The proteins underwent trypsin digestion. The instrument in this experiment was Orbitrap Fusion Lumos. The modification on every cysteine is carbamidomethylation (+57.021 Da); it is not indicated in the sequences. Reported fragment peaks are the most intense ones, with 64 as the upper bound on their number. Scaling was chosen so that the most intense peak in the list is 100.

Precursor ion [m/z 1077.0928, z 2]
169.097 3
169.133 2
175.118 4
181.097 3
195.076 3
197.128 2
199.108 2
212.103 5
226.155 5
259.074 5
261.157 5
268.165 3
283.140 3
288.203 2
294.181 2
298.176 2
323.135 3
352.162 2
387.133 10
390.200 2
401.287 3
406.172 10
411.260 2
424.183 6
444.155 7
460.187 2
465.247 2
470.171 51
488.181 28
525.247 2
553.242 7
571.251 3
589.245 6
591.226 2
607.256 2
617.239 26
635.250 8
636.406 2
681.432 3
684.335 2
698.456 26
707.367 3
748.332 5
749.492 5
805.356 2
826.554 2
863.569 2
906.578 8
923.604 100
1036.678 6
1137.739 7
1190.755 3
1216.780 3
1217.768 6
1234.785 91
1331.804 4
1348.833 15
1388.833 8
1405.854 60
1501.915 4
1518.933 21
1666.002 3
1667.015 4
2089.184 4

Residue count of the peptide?
A total of 19 residues.

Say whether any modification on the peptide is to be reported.
Yes (cyclisation to pyroglutamate on the N-terminus and oxidation on M2).

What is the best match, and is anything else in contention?
(pyro)-QM(ox)QTFLGNPTIPKPSIILR 99%

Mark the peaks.
y1 = 175.118; y2 = 288.203; y3 = 401.287; y6 = 698.456; y7 = 826.554; y8 = 923.604; y9 = 1036.678; y10 = 1137.739; y11 = 1234.785; y12 = 1348.833; y13 = 1405.854; y14 = 1518.933; y15 = 1666.002; b2 = 259.074; b3 = 387.133; b4 = 488.181; b5 = 635.250; b6 = 748.332; b7 = 805.356; y6-17 = 681.432; y8-17 = 906.578; y11-18 = 1216.780; y11-17 = 1217.768; y12-17 = 1331.804; y13-17 = 1388.833; y14-17 = 1501.915; b2-64 = 195.076; b3-64 = 323.135; b4-64 = 424.183; b4-18 = 470.171; b5-64 = 571.251; b5-18 = 617.239; b6-64 = 684.335; a4 = 460.187; a5 = 607.256; int PT-18 = 181.097; int PT = 199.108; int NP = 212.103; int PK = 226.155; int PSI = 298.176; int PSII = 411.260; int PKPSII = 636.406; y15+i = 1667.015

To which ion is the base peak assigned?
m/z: 923.604 | Ion: y8 | Description: the last 8 residues (PKPSIILR), charge 1+

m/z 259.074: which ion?
The signal at m/z 259.074 is annotated b2: the first 2 residues (QM), charge 1+.